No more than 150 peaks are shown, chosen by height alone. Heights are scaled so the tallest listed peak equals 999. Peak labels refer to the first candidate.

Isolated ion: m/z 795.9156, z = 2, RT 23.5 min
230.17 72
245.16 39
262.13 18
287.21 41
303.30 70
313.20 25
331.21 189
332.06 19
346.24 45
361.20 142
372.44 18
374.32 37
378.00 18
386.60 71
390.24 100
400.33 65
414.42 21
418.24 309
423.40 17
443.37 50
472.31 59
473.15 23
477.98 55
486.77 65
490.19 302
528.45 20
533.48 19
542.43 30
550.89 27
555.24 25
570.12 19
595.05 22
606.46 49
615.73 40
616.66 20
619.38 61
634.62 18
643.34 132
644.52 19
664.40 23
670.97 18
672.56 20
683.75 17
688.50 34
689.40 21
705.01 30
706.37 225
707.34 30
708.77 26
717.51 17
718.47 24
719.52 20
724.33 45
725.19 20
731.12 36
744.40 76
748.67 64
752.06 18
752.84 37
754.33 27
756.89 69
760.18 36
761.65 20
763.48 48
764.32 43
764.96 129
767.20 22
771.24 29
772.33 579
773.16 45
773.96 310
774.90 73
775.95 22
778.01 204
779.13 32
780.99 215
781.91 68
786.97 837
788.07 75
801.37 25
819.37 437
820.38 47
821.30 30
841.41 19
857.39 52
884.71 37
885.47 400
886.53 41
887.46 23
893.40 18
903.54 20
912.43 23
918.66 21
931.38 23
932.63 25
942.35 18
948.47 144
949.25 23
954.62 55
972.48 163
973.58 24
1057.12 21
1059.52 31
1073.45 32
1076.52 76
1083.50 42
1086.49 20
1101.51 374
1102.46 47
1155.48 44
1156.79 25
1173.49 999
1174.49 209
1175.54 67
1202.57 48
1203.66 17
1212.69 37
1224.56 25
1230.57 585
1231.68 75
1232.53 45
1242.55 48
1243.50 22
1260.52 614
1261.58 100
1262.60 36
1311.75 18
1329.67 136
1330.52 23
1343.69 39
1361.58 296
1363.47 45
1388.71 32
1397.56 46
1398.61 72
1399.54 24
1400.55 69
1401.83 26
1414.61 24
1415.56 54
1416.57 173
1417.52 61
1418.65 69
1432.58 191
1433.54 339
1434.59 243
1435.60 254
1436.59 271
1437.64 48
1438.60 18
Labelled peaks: y2 (262.13); y3 (361.20); y4 (490.19); y5 (619.38); y6 (706.37); y7 (819.37); y8 (948.47); y9 (1076.52); y10 (1173.49); y11 (1260.52); b1 (331.21); b2 (418.24); b4 (643.34); b5 (772.33); b6 (885.47); b7 (972.48); b8 (1101.51); b9 (1230.57); b10 (1329.67); b11 (1416.57); y7-H2O (801.37); y8-NH3 (931.38); y10-H2O (1155.48); y11-H2O (1242.55); b5-H2O (754.33); b8-H2O (1083.50); b11-H2O (1398.61); a2 (390.24); a5 (744.40); a11 (1388.71); p-H2O^2+ (786.97); b4 isotope (644.52); y6 isotope (707.34); b5 isotope (773.16); y7 isotope (820.38); b6 isotope (886.53); b7 isotope (973.58); b8 isotope (1102.46); y10 isotope (1174.49); b9 isotope (1231.68); y11 isotope (1261.58); b10 isotope (1330.52); b11 isotope (1417.52)
Possible peptides: {"(+229.16)-TSPQELSEEVSR": "99%"}
Modified residues: a TMT 6/10/11-plex tag on the N-terminus
Elemental formula: C63[13C]4H112N17[15N]O26
Calculated monoisotopic mass: 1589.8100 Da
Share of listed intensity explained: 58%
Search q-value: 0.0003
Residues the ladder does not order: none

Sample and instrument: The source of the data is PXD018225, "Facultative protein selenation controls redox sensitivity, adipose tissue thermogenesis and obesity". The sample was prepared from Mus musculus. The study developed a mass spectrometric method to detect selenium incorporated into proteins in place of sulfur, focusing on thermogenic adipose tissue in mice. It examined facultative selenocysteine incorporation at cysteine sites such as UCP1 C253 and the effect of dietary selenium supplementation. Protease used: trypsin. Note that the data were acquired on LTQ Orbitrap Velos with CID fragmentation. Fragment tolerance: 0.5 m/z.